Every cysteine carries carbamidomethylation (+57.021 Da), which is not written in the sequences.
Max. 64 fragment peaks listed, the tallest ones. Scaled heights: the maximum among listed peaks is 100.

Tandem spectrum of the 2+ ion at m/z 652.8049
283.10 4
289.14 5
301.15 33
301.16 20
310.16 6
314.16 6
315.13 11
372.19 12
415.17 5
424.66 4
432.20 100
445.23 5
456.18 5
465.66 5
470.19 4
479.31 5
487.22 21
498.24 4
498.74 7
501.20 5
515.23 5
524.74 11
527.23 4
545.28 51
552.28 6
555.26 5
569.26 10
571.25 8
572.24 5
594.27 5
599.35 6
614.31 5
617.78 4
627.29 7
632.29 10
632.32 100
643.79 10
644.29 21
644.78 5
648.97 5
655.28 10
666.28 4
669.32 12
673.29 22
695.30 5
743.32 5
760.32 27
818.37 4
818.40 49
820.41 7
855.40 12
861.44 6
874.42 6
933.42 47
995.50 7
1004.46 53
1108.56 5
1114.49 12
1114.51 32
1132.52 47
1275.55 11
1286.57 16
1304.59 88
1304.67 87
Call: TAQADWSLPCR (99%)
Modifications: only the fixed ones | Monoisotopic mass: 1303.5979 Da | Mass error: -2.0 ppm | Bond coverage: 7 of 10
Ions assigned: b3 at 301.15 | internal-QAD at 315.13 | b4 at 372.19 | y3-NH3 at 415.17 | y3 at 432.20 | b5-NH3 at 470.19 | b5 at 487.22 | y4 at 545.28 | y5-H2O at 614.31 | y5 at 632.32 | p-H2O 2+ at 643.79 | p-NH3 2+ at 644.29 | b6-H2O at 655.28 | b6 at 673.29 | b7 at 760.32 | y6 at 818.40 | b8-H2O at 855.40 | y7 at 933.42 | y8 at 1004.46 | y9-H2O at 1114.51 | y9 at 1132.52 | p at 1304.59

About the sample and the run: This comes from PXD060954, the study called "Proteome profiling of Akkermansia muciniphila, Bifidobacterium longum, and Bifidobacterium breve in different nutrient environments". Derived from Akkermansia muciniphila ATCC BAA-835. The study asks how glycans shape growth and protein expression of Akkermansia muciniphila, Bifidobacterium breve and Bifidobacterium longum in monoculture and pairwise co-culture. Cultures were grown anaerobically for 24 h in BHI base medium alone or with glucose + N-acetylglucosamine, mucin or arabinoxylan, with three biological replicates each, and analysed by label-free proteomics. Sample details: strain: ATCC BAA-835; treatment: monoculture; medium: BHI base medium; material: cell pellet; time: 24 h. Protease used: trypsin. The mass spectrometer used for acquisition was timsTOF Pro.